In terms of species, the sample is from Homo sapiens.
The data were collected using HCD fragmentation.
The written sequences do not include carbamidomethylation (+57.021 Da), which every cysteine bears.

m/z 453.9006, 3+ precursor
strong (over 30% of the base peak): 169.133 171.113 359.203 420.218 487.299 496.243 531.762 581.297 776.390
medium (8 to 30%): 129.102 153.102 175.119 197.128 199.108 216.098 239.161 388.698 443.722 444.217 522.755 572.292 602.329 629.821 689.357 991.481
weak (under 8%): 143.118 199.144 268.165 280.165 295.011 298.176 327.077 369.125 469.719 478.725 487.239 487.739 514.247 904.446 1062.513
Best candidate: TPVASQSSDKPSR [very strong, 99%]
Modified residues: none; Elemental formula: C55H94N18O22; Monoisotopic mass: 1358.6790 Da; Precursor mass error: +0.7 ppm; Protein: Cell division cycle-associated protein 3 (CDCA3, Q99618); Protein positions: 161-173; Protein's organism: Homo sapiens; Observed mass: 1358.680 Da; Residues whose order the peaks leave open: P11-S12
Peak assignments: int. PV-CO (169.133) | a2 (171.113) | y1 (175.119) | int. PV (197.128) | b2 (199.108) | int. SQ (216.098) | int. PVA (268.165) | b3-H2O (280.165) | b3 (298.176) | y3 (359.203) | y7++ (388.698) | y12+++ (420.218) | y8-H2O++ (443.722) | y8-NH3++ (444.217) | y9-H2O++ (487.239) | y4 (487.299) | y9++ (496.243) | y10-H2O++ (522.755) | y10++ (531.762) | y11-H2O++ (572.292) | y11++ (581.297) | y5 (602.329) | y12++ (629.821) | y6 (689.357) | y7 (776.390) | y8 (904.446) | y9 (991.481) | y10 (1062.513)